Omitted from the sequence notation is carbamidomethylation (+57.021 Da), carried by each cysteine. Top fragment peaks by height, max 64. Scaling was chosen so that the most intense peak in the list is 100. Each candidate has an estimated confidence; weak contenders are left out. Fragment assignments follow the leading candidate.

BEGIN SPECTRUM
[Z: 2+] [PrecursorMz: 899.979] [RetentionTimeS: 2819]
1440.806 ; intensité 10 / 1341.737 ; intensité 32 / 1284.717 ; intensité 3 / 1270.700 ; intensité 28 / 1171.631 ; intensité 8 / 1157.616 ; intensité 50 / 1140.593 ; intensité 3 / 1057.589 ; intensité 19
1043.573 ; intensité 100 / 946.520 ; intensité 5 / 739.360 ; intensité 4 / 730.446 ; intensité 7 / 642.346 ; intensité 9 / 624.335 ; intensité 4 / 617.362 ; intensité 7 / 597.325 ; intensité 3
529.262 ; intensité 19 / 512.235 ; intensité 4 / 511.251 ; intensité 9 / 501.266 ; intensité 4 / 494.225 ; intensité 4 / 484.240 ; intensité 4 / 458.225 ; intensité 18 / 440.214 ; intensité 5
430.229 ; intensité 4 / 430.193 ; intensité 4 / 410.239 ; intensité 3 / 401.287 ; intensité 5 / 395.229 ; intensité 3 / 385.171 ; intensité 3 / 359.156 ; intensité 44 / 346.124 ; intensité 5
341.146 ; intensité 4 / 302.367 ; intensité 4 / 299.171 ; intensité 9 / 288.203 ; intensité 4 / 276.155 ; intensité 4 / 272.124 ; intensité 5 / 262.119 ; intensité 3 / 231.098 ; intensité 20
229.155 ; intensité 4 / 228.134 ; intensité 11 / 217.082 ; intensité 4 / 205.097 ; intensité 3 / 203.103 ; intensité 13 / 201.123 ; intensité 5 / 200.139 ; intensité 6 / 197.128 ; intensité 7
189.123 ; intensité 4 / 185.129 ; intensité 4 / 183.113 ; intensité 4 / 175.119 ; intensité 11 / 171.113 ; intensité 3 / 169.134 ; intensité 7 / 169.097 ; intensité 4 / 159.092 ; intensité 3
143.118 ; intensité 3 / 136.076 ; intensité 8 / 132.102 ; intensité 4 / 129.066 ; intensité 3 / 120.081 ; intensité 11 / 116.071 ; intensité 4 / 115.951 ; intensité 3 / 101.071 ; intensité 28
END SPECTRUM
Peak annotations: immonium Q 101.07, int(VA-CO) 143.12, int(VA) 171.11, y1 175.12, int(IS-H2O) 183.11, int(AL) 185.13, int(QV-CO) 200.14, int(IS) 201.12, a2 203.10, int(SE) 217.08, int(QV) 228.13, b2 231.10, int(E(me)Q) 272.12, y2 288.20, int(QVA) 299.17, b3-H2O 341.15, b3 359.16, y3 401.29, a4 430.23, b4-H2O 440.21, b4 458.23, a5 501.27, b5-H2O 511.25, b5-NH3 512.24, b5 529.26, y5 617.36, b6-H2O 624.34, b6 642.35, y6 730.45, b7-NH3 739.36, y8 946.52, y9 1043.57, y10-NH3 1140.59, y10 1157.62, y11 1270.70, y12 1341.74, y13 1440.81
Best hit: SE(me)QVALNPSEISELIR
How sure: 0.85
Mods: methylation on E2 | Theoretical neutral mass: 1797.9472 Da | Backbone bonds with an ion: 12 of 15 | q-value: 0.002 | From protein: ATP synthase subunit alpha 2 (atpA2, Q5ZR99) | Protein's organism: Legionella pneumophila | Measured neutral mass: 1797.943 Da | Order taken from the database: S1-E2, S9-E10, S12-E13

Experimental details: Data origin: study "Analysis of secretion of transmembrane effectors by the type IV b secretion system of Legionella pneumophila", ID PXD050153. Taxon: Legionella pneumophila. The digesting enzyme was trypsin. The peptide ions were fragmented by HCD; the mass spectrometer was Q Exactive.